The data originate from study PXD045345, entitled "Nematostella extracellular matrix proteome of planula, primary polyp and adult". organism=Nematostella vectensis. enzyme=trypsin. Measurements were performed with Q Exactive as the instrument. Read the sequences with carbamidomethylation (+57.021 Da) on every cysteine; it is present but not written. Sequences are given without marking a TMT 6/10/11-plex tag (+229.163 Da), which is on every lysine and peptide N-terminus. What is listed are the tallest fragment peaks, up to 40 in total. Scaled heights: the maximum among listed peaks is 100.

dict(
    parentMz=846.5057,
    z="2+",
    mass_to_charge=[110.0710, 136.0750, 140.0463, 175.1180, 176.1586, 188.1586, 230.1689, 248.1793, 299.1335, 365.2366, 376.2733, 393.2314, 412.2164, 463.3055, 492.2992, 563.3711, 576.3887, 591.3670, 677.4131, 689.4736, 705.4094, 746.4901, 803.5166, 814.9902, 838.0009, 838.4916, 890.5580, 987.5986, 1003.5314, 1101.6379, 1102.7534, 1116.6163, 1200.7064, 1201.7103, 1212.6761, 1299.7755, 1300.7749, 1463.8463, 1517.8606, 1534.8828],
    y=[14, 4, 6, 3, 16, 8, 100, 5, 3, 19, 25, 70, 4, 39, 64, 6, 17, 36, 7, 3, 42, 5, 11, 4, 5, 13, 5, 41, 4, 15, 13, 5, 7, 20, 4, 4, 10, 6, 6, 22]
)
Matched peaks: 376.2733 y1, 463.3055 y2, 576.3887 y3, 689.4736 y4, 746.4901 y5, 803.5166 y6, 987.5986 y8, 1101.6379 y9, 1200.7064 y10, 1299.7755 y11, 393.2314 b1, 492.2992 b2, 591.3670 b3, 705.4094 b4, 1003.5314 b8, 1116.6163 b9, 1212.6761 b10-NH3, 365.2366 a1, 563.3711 a3, 677.4131 a4, 299.1335 internal NPS, 412.2164 internal PSGGL, 136.0750 imm. Y, 230.1689 intact tag
Ranked matches:
* YVVNPSGGLISK (0.99)
Modifications: only the fixed ones; Elemental formula: C72[13C]8H132N16[15N]2O21; Mass error: -3.3 ppm; Organism: Nematostella vectensis; Order not shown by the fragments: P5-S6